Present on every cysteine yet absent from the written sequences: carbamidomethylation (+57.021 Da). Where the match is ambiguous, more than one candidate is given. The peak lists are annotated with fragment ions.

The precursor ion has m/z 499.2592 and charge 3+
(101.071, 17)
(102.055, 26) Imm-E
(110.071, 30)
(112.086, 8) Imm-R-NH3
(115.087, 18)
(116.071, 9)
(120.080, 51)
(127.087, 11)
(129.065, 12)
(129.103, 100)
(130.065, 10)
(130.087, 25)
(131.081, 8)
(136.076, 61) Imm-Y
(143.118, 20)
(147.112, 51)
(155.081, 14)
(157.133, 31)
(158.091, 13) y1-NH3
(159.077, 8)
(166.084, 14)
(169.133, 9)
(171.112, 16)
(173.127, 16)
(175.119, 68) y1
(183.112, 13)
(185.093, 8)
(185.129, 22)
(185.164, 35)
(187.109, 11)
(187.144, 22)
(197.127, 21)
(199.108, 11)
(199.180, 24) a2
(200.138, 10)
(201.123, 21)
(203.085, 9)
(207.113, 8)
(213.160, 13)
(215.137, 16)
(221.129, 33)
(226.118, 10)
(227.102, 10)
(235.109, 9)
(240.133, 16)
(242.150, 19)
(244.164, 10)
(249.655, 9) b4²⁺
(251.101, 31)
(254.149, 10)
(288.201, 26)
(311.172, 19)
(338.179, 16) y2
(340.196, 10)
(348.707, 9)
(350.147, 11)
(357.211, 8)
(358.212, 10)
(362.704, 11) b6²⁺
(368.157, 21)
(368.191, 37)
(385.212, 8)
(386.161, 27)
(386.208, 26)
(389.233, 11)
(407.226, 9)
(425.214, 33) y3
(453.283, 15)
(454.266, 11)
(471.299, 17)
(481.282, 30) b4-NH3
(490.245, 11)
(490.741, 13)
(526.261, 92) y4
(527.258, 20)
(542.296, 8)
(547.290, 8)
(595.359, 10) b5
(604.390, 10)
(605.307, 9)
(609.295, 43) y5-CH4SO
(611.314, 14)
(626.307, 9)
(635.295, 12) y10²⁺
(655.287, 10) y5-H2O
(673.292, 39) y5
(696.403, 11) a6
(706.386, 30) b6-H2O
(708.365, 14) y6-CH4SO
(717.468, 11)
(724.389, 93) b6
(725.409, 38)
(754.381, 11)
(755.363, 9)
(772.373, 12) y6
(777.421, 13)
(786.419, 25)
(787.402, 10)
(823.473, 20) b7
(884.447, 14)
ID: LLRDPEVM(+15.99)TSYR (confidence 0.99)
Chemical formula: C64H106N18O21S
Theoretical neutral mass: 1494.7501 Da
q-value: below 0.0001
Neutral mass: 1494.756 Da

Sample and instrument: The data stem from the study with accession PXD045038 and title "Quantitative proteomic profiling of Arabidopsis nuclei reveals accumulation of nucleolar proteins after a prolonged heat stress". The sample was taken from Arabidopsis thaliana. The protein sample was treated with trypsin for digestion. Acquisition instrument: Q Exactive Plus.